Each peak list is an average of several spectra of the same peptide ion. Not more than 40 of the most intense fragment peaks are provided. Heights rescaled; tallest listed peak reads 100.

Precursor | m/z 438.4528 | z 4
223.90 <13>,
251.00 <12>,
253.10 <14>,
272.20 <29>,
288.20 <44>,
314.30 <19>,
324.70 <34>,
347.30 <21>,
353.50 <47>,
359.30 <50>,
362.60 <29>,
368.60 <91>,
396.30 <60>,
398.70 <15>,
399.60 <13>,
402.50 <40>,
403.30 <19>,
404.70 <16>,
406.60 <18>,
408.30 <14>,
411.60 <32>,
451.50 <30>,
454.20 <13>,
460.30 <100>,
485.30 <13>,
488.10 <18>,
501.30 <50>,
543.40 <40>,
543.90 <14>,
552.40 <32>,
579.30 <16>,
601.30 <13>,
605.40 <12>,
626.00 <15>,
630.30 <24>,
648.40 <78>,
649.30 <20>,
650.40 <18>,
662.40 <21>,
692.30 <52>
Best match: HGHNETDQPSFTQPR - confident
Calculated mass: 1749.7819 Da
Intensity explained: 51%
Backbone bonds with an ion: 7 of 14
Protein: 2-oxoglutarate dehydrogenase, mitochondrial (kgd1, O74378)
Protein's organism: Schizosaccharomyces pombe
Order taken from the database: H1-N4, T6-D7, P9-S10, T12-Q13, P14-R15
Marked peaks: 223.90 (b(4)^2+), 272.20 (y(2)), 288.20 (b(5)^2+), 324.70 (y(5)^2+), 368.60 (b(10)^3+ or y(6)^2+), 396.30 (b(7)^2+), 451.50 (b(12)^3+ or b(8)-H2O^2+), 460.30 (b(8)^2+), 501.30 (y(4)), 552.40 (b(10)^2+), 626.00 (b(11)^2+), 630.30 (y(5)-H2O), 648.40 (y(5)), 649.30 (y(5) iso1)

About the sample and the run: Sample organism: Schizosaccharomyces pombe. Fragmentation used: CID. Fragment m/z values are accurate only to about 0.5.